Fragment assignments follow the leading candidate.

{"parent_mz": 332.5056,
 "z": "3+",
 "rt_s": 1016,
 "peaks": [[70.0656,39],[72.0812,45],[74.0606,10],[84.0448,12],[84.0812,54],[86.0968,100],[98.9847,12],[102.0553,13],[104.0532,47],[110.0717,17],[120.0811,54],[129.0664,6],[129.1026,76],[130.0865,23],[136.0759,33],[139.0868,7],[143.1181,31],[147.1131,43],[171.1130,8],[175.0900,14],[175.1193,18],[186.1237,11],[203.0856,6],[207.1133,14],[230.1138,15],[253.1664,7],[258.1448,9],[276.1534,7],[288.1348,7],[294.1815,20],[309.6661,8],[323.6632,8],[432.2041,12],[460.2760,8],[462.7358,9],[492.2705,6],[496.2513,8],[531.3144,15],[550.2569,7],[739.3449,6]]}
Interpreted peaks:
147.11	y1
74.06	y1++
294.18	y2
739.34	y6
462.74	y8++
129.07	b2
129.10	y1-H2O
130.09	y1-NH3
120.08	b3-H2O++
72.08	imm. V
84.08	imm. K-NH3
Putative peptide: AGKC(+57.02)DAVFK
Confidence: almost certain
Mods: carbamidomethylation on C4
Chemical formula: C43H70N12O13S
Theoretical neutral mass: 994.4906 Da
Bond coverage: 5 of 8
Taxon: Mus musculus
Specificity: one end was not made by the enzyme
Order not fixed by the main ion series: C4-V7

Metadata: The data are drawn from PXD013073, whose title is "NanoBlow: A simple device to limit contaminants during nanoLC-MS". The material is from Mus musculus. The digest was prepared with trypsin. How were the spectra acquired? On Q Exactive, using HCD.